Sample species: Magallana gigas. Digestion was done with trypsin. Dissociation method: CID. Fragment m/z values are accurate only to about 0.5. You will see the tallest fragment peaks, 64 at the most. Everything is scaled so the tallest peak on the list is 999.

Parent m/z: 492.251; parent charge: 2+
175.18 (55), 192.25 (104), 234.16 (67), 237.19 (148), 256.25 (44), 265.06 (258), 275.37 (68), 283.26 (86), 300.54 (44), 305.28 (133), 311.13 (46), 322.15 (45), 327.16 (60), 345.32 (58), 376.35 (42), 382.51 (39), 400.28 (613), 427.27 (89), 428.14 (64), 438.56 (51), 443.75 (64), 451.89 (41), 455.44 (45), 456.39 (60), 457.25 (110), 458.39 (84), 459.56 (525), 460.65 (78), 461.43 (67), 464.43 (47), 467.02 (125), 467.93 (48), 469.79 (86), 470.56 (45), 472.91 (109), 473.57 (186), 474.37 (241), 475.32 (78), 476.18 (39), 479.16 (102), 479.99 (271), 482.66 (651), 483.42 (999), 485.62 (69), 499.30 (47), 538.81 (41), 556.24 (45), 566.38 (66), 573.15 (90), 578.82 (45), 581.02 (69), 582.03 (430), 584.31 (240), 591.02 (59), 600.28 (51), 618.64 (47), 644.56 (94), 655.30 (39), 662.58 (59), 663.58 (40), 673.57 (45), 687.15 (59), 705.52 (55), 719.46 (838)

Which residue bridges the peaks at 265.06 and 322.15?
Here the gap is 57.09, a match for glycine (G) with its residue mass of 57.02.

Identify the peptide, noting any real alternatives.
YTGYVPQR (confidence 0.98)

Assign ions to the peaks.
175.18 -> y1+, 237.19 -> a2+, 265.06 -> b2+, 322.15 -> b3+, 400.28 -> y3+, 457.25 -> a4+, 483.42 -> prec-H2O++, 499.30 -> y4+, 566.38 -> b5-H2O+, 584.31 -> b5+, 719.46 -> y6+

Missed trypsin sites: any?
No missed cleavages.

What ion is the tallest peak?
The signal at m/z 483.42 is annotated prec-H2O++: the whole peptide after loss of water.